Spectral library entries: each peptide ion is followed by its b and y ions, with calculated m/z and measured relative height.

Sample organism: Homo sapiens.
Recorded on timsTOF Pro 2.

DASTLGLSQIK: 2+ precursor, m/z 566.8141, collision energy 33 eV
274.103 <18%> "b3"
375.151 <22%> "b4"
388.255 <16%> "y3"
475.287 <43%> "y4"
488.235 <16%> "b5"
588.372 <36%> "y5"
645.393 <100%> "y6"
658.341 <10%> "b7"
758.477 <37%> "y7"
859.525 <24%> "y8"
946.557 <9%> "y9"

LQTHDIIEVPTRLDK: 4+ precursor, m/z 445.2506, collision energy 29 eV
242.150 <16%> "b2"
262.140 <20%> "y2"
298.145 <14%> "b5^2+"
365.216 <14%> "y6^2+"
375.224 <12%> "y3"
479.272 <14%> "y8^2+"
531.325 <15%> "y4"
592.356 <15%> "y10^2+"
595.283 <36%> "b5"
624.335 <8%> "b11^2+"
632.373 <10%> "y5"
708.367 <23%> "b6"
718.399 <7%> "y12^2+"
729.425 <100%> "y6"
816.441 <9%> "b14^2+"
821.452 <13%> "b7"
828.494 <9%> "y7"
950.494 <10%> "b8"
957.536 <5%> "y8"
1070.620 <3%> "y9"
1298.731 <8%> "y11"

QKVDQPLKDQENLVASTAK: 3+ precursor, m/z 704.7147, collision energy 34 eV
406.230 <74%> "y4"
689.419 <47%> "y7"
696.367 <26%> "b6"
757.415 <100%> "y14^2+"
809.452 <64%> "b7"
878.957 <96%> "y16^2+"
928.492 <78%> "y17^2+"
932.505 <61%> "y9"
1175.590 <60%> "y11"
1635.870 <6%> "b14"

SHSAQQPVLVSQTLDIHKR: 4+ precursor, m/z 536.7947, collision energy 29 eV
303.214 <22%> "y2"
312.130 <22%> "b3"
320.146 <21%> "b6^2+"
368.672 <18%> "b7^2+"
383.167 <16%> "b4"
440.273 <18%> "y3"
441.761 <22%> "y7^2+"
505.791 <15%> "y8^2+"
511.226 <42%> "b5"
549.307 <57%> "y9^2+"
553.357 <23%> "y4"
598.841 <21%> "y10^2+"
639.284 <100%> "b6"
655.383 <26%> "y11^2+"
668.384 <36%> "y5"
704.917 <17%> "y12^2+"
736.337 <12%> "b7"
738.894 <15%> "b14^2+"
753.444 <9%> "y13^2+"
781.468 <21%> "y6"
835.406 <5%> "b8"
882.516 <29%> "y7"
948.490 <8%> "b9"
1010.574 <12%> "y8"
1097.606 <35%> "y9"
1196.675 <15%> "y10"
1309.759 <13%> "y11"

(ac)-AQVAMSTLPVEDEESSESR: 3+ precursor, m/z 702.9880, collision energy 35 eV
242.114 <72%> "b2"
262.151 <89%> "y2"
341.182 <100%> "b3"
391.194 <57%> "y3"
412.219 <70%> "b4"
478.226 <21%> "y4"
543.260 <84%> "b5"
630.292 <70%> "b6"
632.270 <65%> "y11^2+"
688.812 <76%> "y12^2+"
694.300 <16%> "y6"
823.343 <40%> "y7"
933.425 <53%> "y17^2+"
938.370 <69%> "y8"
1067.412 <79%> "y9"
1166.481 <58%> "y10"
1263.534 <30%> "y11"

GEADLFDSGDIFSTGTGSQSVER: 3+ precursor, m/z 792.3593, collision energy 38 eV
353.180 <97%> "y6^2+"
373.135 <40%> "b4"
403.230 <78%> "y3"
486.219 <62%> "b5"
490.262 <35%> "y4"
511.249 <45%> "y10^2+"
554.765 <76%> "y11^2+"
618.321 <65%> "y5"
628.299 <95%> "y12^2+"
633.288 <100%> "b6"
705.353 <68%> "y6"
748.315 <76%> "b7"
762.374 <68%> "y7"
835.347 <50%> "b8"
863.422 <61%> "y8"
892.368 <64%> "b9"
920.443 <79%> "y9"
1007.395 <46%> "b10"
1021.491 <59%> "y10"
1108.523 <63%> "y11"
1120.479 <76%> "b11"
1255.591 <39%> "y12"
1483.702 <39%> "y14"

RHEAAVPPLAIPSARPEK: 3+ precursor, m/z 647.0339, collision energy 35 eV
381.206 <29%> "b7^2+"
392.719 <24%> "y7^2+"
423.210 <25%> "b3"
429.733 <35%> "b8^2+"
486.275 <31%> "b9^2+"
494.247 <18%> "b4"
521.793 <5%> "b10^2+"
565.284 <16%> "b5"
600.346 <29%> "y5"
638.375 <28%> "y12^2+"
664.353 <34%> "b6"
687.378 <13%> "y6"
784.431 <100%> "y7"
897.515 <9%> "y8"
968.552 <8%> "y9"
971.542 <19%> "b9"
1042.579 <19%> "b10"
1178.689 <22%> "y11"

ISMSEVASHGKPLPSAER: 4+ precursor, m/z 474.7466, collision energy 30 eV
201.123 <92%> "b2"
419.196 <48%> "b4"
462.231 <45%> "y4"
546.301 <78%> "y10^2+"
559.283 <83%> "y5"
625.336 <67%> "y12^2+"
669.348 <73%> "b13^2+"
672.367 <35%> "y6"
739.392 <75%> "y14^2+"
761.390 <75%> "b15^2+"
769.420 <100%> "y7"
782.908 <90%> "y15^2+"
848.428 <63%> "y16^2+"
897.515 <57%> "y8"
954.537 <32%> "y9"
1091.596 <31%> "y10"
1249.665 <31%> "y12"

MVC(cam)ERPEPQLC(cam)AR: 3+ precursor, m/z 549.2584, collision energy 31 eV
406.187 <32%> "y3"
519.271 <21%> "y4"
628.314 <52%> "y10^2+"
647.329 <22%> "y5"
676.291 <25%> "b5"
700.810 <60%> "b11^2+"
708.330 <100%> "y11^2+"
744.382 <42%> "y6"
757.864 <34%> "y12^2+"
902.386 <25%> "b7"
970.477 <24%> "y8"

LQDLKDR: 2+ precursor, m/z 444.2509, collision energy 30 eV
290.146 <30%> "y2"
357.177 <22%> "b3"
418.241 <100%> "y3"
470.261 <10%> "b4"
531.325 <49%> "y4"
598.356 <16%> "b5"
646.352 <40%> "y5"
713.383 <22%> "b6"
774.410 <16%> "y6"

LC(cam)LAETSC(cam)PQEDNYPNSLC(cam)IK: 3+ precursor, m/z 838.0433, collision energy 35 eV
274.122 <61%> "b2"
387.206 <70%> "b3"
416.223 <84%> "y7^2+"
420.228 <49%> "y3"
458.243 <43%> "b4"
497.755 <50%> "y8^2+"
533.312 <52%> "y4"
587.286 <100%> "b5"
620.344 <46%> "y5"
688.333 <38%> "b6"
734.387 <48%> "y6"
775.365 <63%> "b7"
789.367 <86%> "y13^2+"
831.439 <48%> "y7"
935.396 <81%> "b8"
963.422 <45%> "y16^2+"
994.503 <24%> "y8"
1063.462 <65%> "y18^2+"
1108.546 <57%> "y9"

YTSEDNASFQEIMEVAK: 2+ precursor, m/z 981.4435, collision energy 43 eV
218.150 <81%> "y2"
265.118 <52%> "b2"
317.218 <91%> "y3"
446.261 <72%> "y4"
577.301 <48%> "y5"
596.220 <62%> "b5"
690.385 <50%> "y6"
710.263 <48%> "b6"
781.300 <51%> "b7"
819.428 <6%> "y7"
868.332 <51%> "b8"
947.487 <44%> "y8"
1094.555 <38%> "y9"
1181.587 <39%> "y10"
1252.624 <37%> "y11"
1366.667 <100%> "y12"
1697.769 <33%> "y15"

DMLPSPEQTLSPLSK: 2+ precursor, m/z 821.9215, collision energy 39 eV
247.075 <81%> "b2"
360.159 <17%> "b3"
444.282 <73%> "y4"
457.212 <70%> "b4"
531.314 <100%> "y5"
1099.599 <45%> "y10"
1283.684 <65%> "y12"

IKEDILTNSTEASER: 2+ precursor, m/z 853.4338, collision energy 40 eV
304.162 <60%> "y2"
462.231 <86%> "y4"
486.256 <67%> "b4"
591.273 <57%> "y5"
599.340 <100%> "b5"
692.321 <35%> "y6"
712.424 <50%> "b6"
779.353 <63%> "y7"
813.472 <52%> "b7"
893.396 <79%> "y8"
994.444 <87%> "y9"
1014.547 <40%> "b9"
1107.528 <88%> "y10"
1335.639 <73%> "y12"
1464.681 <31%> "y13"